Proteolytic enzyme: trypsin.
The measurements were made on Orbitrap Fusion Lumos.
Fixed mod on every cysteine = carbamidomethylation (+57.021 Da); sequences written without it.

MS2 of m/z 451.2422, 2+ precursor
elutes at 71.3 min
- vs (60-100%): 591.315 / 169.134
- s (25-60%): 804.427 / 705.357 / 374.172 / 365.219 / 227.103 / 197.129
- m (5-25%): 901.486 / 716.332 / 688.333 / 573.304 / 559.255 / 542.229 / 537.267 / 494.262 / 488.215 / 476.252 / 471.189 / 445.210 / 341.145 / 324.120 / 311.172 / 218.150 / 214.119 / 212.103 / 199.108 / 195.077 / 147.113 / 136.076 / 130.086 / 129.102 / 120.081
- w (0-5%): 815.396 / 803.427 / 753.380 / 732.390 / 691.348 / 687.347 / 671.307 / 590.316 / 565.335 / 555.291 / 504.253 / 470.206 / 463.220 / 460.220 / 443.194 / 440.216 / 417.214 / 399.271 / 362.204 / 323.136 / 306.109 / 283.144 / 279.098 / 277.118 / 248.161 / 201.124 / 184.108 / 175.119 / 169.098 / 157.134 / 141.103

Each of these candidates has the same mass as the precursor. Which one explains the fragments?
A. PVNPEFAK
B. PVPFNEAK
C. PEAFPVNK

PVNPEFAK, option A.

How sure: confident
Peak assignments:
a2: 169.134
y5: 591.315
y6: 705.357
y3: 365.219
b2: 197.129
y7: 804.427
internal PEF: 374.172
internal PE: 227.103
internal NPE: 341.145
imm. F: 120.081
b3: 311.172
internal NP: 212.103
y1: 147.113
y1-H2O: 129.102
y2: 218.150
internal PEFA: 445.210
y6-NH3: 688.333
internal NPEF: 488.215
y1-NH3: 130.086
y4: 494.262
b5: 537.267
internal PE-CO: 199.108
y4-H2O: 476.252
y5-H2O: 573.304
internal VN: 214.119
internal NPE-H2O: 323.136
internal VNPE: 440.216
y6-H2O: 687.347
y2-NH3: 201.124
internal NP-CO: 184.108
internal EF: 277.118